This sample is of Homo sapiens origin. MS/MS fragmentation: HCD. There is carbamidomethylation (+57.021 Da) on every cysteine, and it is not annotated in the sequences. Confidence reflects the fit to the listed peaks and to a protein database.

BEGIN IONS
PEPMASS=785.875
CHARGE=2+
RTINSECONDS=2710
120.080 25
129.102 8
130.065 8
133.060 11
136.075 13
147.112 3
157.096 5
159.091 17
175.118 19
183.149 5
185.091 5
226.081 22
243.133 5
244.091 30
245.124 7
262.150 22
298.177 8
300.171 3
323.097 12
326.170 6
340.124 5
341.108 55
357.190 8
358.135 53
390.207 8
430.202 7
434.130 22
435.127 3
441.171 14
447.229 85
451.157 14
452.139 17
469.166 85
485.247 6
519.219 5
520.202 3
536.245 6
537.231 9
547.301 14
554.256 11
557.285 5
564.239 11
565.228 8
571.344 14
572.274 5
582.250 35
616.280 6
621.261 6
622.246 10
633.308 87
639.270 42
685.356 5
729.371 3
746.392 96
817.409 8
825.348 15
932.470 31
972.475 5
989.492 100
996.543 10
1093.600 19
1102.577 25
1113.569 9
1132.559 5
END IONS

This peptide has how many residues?
The peptide is 13 residues long.

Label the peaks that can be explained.
989.492: y8
746.392: y6
633.308: y5
469.166: b4
447.229: y4
341.108: b3
358.135: internal NDQ
639.270: b6
582.250: b5
932.470: y7
244.091: internal DQ
1102.577: y9
226.081: b2
262.150: y2
175.118: y1
159.091: imm W
452.139: b4-NH3
825.348: b7
451.157: b4-H2O
441.171: a4
323.097: b3-H2O
554.256: a5
564.239: b5-H2O
622.246: b6-NH3
565.228: b5-NH3
357.190: internal LGW
390.207: y3
430.202: y4-NH3
245.124: y2-NH3
616.280: y5-NH3
621.261: b6-H2O
485.247: internal QLGW
729.371: y6-NH3
300.171: internal WL

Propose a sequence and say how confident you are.
[-17.0265]-QNDQLGWLWGQSR
Confidence in the match: almost certain

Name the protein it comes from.
Hyaluronidase-1 (HYAL1, Q12794), residues 228 to 240.